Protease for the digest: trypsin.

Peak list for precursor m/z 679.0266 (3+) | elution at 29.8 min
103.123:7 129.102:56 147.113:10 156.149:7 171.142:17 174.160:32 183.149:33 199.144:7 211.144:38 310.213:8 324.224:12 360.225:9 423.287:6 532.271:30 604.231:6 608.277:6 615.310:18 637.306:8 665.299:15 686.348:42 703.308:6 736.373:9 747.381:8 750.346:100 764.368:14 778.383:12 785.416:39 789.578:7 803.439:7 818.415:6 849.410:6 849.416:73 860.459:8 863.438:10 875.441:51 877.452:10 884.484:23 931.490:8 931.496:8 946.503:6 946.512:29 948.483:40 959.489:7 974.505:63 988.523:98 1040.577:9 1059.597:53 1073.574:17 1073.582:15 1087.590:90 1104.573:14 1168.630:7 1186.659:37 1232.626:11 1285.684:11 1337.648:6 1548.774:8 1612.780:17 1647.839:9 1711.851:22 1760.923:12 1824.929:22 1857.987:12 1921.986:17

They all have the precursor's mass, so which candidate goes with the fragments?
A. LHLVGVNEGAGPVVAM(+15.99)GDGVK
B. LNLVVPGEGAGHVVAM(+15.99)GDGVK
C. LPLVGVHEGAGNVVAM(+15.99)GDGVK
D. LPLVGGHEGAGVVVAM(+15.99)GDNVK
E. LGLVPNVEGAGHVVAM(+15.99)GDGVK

Pick D, LPLVGGHEGAGVVVAM(+15.99)GDNVK. Matched b and y ion counts: 3 for A, 2 for B, 8 for C, 21 for D and 3 for E.

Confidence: firm
What each peak is:
147.11,y1
360.23,y3
532.27,y5
750.35,y7
849.42,y8
948.48,y9
1104.57,y11
1232.63,y13
778.38,y16²⁺
1612.78,y17
1711.85,y18
1824.93,y19
1921.99,y20
211.14,b2
324.22,b3
803.44,b8
860.46,b9
931.50,b10
988.52,b11
1087.59,b12
1186.66,b13
129.10,y1-H2O
615.31,y6-CH4SO
686.35,y7-CH4SO
785.42,y8-CH4SO
884.48,y9-CH4SO
1040.58,y11-CH4SO
1168.63,y13-CH4SO
1548.77,y17-CH4SO
1647.84,y18-CH4SO
1760.92,y19-CH4SO
1857.99,y20-CH4SO
183.15,a2
1059.60,a12
199.14,internal VV
310.21,internal PLV